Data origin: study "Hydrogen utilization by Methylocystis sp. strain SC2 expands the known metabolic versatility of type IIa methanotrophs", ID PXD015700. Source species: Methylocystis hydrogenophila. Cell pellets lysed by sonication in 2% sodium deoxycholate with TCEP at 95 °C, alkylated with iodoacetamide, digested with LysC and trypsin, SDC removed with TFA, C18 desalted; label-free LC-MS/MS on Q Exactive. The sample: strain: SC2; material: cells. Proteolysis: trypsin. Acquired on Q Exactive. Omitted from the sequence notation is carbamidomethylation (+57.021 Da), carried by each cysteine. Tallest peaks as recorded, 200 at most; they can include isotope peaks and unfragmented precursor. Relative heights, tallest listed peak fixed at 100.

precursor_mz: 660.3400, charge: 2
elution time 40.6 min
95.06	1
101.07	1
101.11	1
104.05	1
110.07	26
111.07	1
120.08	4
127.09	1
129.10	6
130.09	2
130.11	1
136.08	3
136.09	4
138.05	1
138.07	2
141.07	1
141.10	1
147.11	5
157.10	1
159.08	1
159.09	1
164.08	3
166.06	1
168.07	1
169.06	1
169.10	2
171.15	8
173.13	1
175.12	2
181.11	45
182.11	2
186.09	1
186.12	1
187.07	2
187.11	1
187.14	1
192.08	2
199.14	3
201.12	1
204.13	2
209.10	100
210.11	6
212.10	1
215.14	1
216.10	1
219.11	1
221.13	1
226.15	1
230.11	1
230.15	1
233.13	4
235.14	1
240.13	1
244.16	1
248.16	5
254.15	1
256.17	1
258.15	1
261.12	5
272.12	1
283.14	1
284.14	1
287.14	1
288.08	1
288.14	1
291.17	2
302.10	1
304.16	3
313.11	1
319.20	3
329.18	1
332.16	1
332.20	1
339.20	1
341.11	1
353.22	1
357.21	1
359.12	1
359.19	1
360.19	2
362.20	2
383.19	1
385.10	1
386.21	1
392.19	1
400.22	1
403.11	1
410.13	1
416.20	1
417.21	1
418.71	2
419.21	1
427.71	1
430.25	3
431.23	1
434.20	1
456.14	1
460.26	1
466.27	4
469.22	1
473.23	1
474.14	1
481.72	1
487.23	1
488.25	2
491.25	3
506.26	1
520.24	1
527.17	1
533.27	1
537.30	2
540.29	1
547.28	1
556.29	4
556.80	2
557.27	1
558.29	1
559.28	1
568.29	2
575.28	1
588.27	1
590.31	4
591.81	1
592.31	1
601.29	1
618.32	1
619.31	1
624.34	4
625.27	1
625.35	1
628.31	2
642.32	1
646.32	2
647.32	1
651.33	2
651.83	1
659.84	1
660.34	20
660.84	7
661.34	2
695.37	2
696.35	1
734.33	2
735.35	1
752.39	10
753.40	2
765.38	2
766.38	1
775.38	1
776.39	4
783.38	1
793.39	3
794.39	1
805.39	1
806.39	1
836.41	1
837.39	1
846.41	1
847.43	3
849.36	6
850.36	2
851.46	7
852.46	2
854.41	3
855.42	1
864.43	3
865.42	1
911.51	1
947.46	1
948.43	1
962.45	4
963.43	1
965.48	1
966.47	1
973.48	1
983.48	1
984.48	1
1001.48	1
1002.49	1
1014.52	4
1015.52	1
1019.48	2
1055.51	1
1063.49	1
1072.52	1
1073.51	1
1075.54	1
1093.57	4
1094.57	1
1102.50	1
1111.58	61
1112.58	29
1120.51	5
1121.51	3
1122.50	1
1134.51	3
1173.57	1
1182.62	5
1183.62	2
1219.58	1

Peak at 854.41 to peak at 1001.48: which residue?
Measured gap 147.07 versus residue mass 147.07: a match to phenylalanine (F).

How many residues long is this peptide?
Length: 13 residues.

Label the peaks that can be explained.
* 209.10 = b2
* 1111.58 = y11
* 181.11 = a2
* 1112.58 = y11+i
* 110.07 = Imm-H
* 660.34 = precursor(2+)
* 752.39 = y8
* 851.46 = y9
* 660.84 = precursor(2+)+i
* 129.10 = y1-H2O
* 210.11 = b2+i
* 248.16 = y2
* 1182.62 = y12
* 261.12 = internal PY
* 147.11 = y1
* 1093.57 = y11-H2O
* 624.34 = y6
* 233.13 = internal PY-CO
* 1014.52 = y10
* 556.29 = y11(2+)
* 120.08 = Imm-F
* 466.27 = y4
* 304.16 = y6-NH3(2+)
* 136.08 = Imm-Y
* 319.20 = y3
* 854.41 = b9
* 360.19 = internal PYV
* 753.40 = y8+i
* 651.33 = precursor-H2O(2+)
* 537.30 = y5
* 1183.62 = y12+i
* 130.09 = y1-NH3
* 852.46 = y9+i
* 182.11 = a2+i
* 418.71 = b9-H2O(2+)
* 488.25 = internal PYVGA
* 556.80 = y11(2+)+i
* 568.29 = b5
* 169.10 = internal AP
* 695.37 = y7
* 836.41 = b9-H2O
* 1072.52 = b11
* 1094.57 = y11-H2O+i
* 591.81 = y12(2+)
* 332.16 = internal APY
* 469.22 = b4
* 230.15 = y2-H2O
* 383.19 = b8-H2O(2+)
* 575.28 = internal PYVGAS
* 1015.52 = y10+i
* 417.21 = internal PYVG
* 1073.51 = b11+i
* 1001.48 = b10
* 651.83 = precursor-H2O(2+)+i
* 230.11 = internal ASA
* 141.10 = internal AP-CO
* 419.21 = b9-H2O(2+)+i
* 141.07 = internal AS-H2O
* 696.35 = b7
* 159.08 = internal AS
* 111.07 = Imm-H+i
* 540.29 = a5
* 427.71 = b9(2+)
* 157.10 = internal VG
* 983.48 = b10-H2O
* 288.14 = b3-H2O
* 287.14 = internal GASA
* 783.38 = b8
* 984.48 = b10-H2O+i
* 216.10 = internal GAS
* 212.10 = internal ASA-H2O
* 219.11 = internal AF
* 1173.57 = b12
* 130.11 = y1-H2O+i
* 101.11 = Imm-K
* 592.31 = y12(2+)+i
* 392.19 = b8(2+)
* 547.28 = y11-H2O(2+)

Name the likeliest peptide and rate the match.
1. HAPYVGASAFATK | almost certain

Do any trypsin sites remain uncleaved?
No missed cleavages.

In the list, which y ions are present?
y1, y2, y3, y4, y5, y6, y7, y8, y9, y10, y11 and y12.

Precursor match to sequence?
Calculated m/z 660.3408 implies an error of -1.2 ppm.